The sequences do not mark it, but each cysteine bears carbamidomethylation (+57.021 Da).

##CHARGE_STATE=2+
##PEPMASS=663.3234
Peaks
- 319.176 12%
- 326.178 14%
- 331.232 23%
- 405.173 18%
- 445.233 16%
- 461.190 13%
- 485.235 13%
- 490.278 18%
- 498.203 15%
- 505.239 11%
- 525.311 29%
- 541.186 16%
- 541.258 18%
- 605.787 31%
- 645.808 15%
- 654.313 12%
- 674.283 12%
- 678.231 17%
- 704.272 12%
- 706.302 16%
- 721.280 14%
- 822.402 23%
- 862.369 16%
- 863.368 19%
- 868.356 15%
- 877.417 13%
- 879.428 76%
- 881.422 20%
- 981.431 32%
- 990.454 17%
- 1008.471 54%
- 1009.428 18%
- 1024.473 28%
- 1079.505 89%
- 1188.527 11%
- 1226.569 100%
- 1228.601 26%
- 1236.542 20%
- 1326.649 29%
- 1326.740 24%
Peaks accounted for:
331.232	y3 +LAK
525.311	y5 +GH
822.402	y7 +CH
879.428	y8 +G
1008.471	y9 +E
1079.505	y10 +A
1226.569	y11 +F
498.203	b9²⁺
990.454	y9-H2O
654.313	precursor-H2O²⁺
405.173	FAEG internal
Candidates, best first:
1. VFAEGCHGHLAK, 0.99
Calculated monoisotopic mass: 1324.6346 Da; Precursor mass error: -1.8 ppm; Explained intensity: 47%; Bond coverage: 7 of 11; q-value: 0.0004; From protein: Electron transfer flavoprotein-ubiquinone oxidoreductase, mitochondrial (Etfdh, Q921G7); Protein's organism: Mus musculus

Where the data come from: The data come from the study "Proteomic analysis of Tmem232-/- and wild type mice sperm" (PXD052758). The sample was taken from Mus musculus. Conditions of this sample: material: sperm from caudal epididymis; time: 8 weeks old; multiplexed genotypes: Tmem232 knockout and wild type. Enzyme used for proteolysis: trypsin. Spectra from timsTOF Pro. The software merged each recognised isotope cluster into one peak at charge 1.